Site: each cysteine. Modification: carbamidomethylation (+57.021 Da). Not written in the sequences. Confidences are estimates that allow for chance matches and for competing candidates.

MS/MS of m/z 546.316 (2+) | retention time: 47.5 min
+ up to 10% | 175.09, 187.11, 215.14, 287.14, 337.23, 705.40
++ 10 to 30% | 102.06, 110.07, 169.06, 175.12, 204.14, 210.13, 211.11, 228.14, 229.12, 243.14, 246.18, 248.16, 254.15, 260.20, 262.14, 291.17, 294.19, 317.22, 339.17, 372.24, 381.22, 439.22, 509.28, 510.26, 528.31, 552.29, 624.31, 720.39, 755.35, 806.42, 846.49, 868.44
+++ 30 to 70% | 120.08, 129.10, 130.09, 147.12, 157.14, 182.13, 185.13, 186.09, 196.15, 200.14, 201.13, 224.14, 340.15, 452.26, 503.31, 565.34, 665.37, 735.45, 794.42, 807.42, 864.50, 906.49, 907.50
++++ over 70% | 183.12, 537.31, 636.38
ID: QVEVAIASFK
Estimated probability: 0.99
Next best: none
Modifications: none; Molecular formula: C50H82N12O15; Calculated monoisotopic mass: 1090.6023 Da; Backbone bonds with an ion: 8 of 9; Observed mass: 1090.617 Da; Order not shown by the fragments: Q1-V2
Identified fragments:
  147.12 y1 +K
  294.19 y2 +F
  381.22 y3 +S
  452.26 y4 +A
  565.34 y5 +I
  636.38 y6 +A
  735.45 y7 +V
  864.50 y8 +E
  228.14 b2 +QV
  129.10 y1-H2O
  130.09 y1-NH3
  846.49 y8-H2O
  210.13 b2-H2O
  211.11 b2-NH3
  339.17 b3-H2O
  340.15 b3-NH3
  439.22 b4-NH3
  509.28 b5-H2O
  510.26 b5-NH3
  200.14 a2
  537.31 precursor-H2O²⁺
  102.06 imm. E
  120.08 imm. F

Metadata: Experimental condition: material: bacterial cells; medium: meat simulation medium; time: exponential growth phase. The protease used was trypsin. MS instrument: Q Exactive HF-X | fragmentation: HCD.